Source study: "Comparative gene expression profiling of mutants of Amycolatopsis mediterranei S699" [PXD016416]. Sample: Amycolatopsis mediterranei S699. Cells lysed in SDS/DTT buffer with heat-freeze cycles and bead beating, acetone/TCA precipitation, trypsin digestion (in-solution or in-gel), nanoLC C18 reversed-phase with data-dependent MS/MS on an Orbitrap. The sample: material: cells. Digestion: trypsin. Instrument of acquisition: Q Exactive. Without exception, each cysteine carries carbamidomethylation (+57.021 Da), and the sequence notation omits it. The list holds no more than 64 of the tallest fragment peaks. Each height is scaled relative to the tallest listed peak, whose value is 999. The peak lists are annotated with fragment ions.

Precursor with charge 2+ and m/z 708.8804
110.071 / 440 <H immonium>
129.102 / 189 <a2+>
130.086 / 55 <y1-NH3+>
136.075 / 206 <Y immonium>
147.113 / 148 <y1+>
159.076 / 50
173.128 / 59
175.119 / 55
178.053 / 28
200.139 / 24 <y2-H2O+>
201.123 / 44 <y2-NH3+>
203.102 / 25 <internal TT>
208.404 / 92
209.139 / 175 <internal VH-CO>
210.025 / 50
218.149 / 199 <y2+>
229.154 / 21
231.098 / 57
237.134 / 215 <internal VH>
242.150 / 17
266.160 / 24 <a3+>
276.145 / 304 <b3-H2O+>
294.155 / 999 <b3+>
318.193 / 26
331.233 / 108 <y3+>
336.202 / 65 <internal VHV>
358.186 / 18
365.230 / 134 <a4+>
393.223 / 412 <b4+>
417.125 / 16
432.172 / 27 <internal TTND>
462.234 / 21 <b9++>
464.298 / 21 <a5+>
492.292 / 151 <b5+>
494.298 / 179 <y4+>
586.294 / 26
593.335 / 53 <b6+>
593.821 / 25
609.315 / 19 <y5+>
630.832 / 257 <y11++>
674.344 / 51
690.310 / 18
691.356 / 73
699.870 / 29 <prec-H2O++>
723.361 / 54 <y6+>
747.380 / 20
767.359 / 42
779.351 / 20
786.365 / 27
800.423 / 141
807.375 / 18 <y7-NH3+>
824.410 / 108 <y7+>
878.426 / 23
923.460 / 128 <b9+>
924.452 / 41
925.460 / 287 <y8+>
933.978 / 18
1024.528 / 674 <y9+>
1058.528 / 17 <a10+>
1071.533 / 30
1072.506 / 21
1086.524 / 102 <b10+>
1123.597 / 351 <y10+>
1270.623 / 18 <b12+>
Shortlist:
1. GVHVVTTNDYLAK: almost certain
Mods: none; Precursor mass error: +3.8 ppm; Explained intensity: 86%; Protein: Protein translocase subunit SecA (secA, A0A9R0UD92); Position in protein: 122-134; Order not fixed by the main ion series: G1-V2